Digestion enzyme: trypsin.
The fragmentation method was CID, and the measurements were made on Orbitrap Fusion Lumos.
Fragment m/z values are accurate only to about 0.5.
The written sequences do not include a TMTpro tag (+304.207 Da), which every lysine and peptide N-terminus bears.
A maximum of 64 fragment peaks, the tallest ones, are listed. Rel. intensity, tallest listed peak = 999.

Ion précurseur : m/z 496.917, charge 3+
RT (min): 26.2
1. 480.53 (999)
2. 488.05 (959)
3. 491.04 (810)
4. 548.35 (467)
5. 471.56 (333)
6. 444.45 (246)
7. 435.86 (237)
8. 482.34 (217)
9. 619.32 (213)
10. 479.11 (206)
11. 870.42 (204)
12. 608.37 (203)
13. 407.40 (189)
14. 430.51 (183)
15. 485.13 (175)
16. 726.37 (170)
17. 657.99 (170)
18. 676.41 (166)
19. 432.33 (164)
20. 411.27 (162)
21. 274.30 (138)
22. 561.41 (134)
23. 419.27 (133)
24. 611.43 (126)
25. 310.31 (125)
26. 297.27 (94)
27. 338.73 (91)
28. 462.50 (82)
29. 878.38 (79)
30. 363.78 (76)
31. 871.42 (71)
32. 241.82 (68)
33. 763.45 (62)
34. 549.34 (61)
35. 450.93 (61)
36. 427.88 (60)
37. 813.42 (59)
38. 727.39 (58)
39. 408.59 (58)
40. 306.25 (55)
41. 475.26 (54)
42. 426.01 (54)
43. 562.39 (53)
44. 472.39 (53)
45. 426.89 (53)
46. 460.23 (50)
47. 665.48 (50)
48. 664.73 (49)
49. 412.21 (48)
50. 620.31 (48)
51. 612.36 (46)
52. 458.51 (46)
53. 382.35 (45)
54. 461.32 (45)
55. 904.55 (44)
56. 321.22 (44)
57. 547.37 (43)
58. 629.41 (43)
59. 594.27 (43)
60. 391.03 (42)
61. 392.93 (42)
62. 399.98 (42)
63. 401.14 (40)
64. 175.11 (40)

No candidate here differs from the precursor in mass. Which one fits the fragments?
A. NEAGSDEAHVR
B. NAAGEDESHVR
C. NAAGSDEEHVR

Candidate A.

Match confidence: near certain
Assigned peaks: [(175.11, "y1"), (274.30, "y2"), (297.27, "y5-H2O 2+"), (306.25, "y5 2+"), (310.31, "b3 2+"), (338.73, "b4 2+"), (363.78, "y6 2+"), (382.35, "b5 2+"), (407.40, "y7 2+"), (411.27, "y3"), (412.21, "y3 M+1"), (419.27, "b1"), (435.86, "y8 2+"), (471.56, "y9 2+"), (482.34, "y4"), (491.04, "precursor-H2O 3+"), (548.35, "b2"), (549.34, "b2 M+1"), (608.37, "b9 2+"), (611.43, "y5"), (612.36, "y5 M+1"), (619.32, "b3"), (620.31, "b3 M+1"), (657.99, "b10 2+"), (676.41, "b4"), (726.37, "y6"), (727.39, "y6 M+1"), (763.45, "b5"), (813.42, "y7"), (870.42, "y8"), (871.42, "y8 M+1"), (878.38, "b6")]